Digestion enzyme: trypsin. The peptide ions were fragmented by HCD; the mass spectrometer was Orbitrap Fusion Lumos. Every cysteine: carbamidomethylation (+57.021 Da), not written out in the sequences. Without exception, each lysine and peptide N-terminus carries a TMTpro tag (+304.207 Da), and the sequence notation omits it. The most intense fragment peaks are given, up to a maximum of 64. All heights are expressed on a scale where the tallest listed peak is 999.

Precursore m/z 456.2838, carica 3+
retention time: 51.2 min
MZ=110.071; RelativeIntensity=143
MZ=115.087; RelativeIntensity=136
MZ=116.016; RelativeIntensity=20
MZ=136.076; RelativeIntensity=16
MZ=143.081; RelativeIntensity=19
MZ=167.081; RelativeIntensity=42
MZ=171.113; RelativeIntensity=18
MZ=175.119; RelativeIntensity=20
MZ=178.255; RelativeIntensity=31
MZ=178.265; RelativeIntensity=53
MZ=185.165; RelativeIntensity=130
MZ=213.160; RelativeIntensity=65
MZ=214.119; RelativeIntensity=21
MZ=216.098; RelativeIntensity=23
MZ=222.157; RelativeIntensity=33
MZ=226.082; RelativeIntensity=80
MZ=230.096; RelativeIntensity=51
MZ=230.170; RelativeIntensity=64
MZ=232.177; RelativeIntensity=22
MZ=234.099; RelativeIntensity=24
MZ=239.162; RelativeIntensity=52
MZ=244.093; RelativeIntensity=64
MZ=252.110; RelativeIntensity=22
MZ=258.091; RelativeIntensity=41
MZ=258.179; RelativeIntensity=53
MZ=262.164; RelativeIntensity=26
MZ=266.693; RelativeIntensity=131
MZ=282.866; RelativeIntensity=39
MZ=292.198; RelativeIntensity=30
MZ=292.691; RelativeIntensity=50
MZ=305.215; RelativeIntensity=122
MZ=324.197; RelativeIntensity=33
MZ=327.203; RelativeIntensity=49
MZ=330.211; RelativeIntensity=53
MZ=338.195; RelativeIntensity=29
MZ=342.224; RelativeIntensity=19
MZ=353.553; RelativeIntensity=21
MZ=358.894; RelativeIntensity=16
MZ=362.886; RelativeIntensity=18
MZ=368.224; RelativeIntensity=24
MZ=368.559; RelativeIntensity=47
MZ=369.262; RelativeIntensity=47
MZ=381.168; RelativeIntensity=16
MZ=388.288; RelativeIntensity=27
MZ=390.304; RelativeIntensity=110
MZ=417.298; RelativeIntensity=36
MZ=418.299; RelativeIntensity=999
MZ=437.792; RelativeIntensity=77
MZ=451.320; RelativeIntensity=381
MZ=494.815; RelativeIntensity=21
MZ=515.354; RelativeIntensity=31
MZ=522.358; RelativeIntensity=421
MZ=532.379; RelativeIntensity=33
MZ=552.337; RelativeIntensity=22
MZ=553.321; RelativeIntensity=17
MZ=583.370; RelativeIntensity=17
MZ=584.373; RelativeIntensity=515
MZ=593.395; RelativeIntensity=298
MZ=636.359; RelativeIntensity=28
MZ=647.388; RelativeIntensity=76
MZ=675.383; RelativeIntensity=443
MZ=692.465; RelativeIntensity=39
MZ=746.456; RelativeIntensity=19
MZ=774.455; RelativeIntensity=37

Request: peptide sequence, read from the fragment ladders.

Precursor m/z 456.2838 at 3+ works out to 1365.830 Da neutral mass.

The y series is read from the C-terminus and starts from water plus a proton (19.018):
y1 451.320: +432.302 = K(+304.21)
y2 522.358: +71.038 = A
y3 593.395: +71.037 = A
y4 692.465: +99.070 = V
Whole peptide (MH+) minus the last y ion: 674.37 = an unassigned stretch

b ions: N-terminus first, starting mass one proton (1.007):
b1 418.299: +417.292 = L/I with the terminal +304.21
b2 515.354: +97.055 = P
b3 675.383: +160.029 = C(+57.02)
b4 774.455: +99.072 = V
Last b -> MH+ - H2O (whole peptide): 574.37 = an unassigned stretch

The peptide matched here is LPCVAAK; its mass is calculated as 1365.830 Da. The masses do not tell L from I, so that choice is not read from the ladders.

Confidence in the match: very high
Fragment assignments: internal AA-28 115.087 | internal AA 143.081 | internal VA 171.113 | internal PC-28 230.096 | internal PC 258.091 | whole tag 305.215 | a1 390.304 | b1 418.299 | y1 451.320 | b2 515.354 | y2 522.358 | y3 593.395 | a3 647.388 | b3 675.383 | y4 692.465 | a4 746.456 | b4 774.455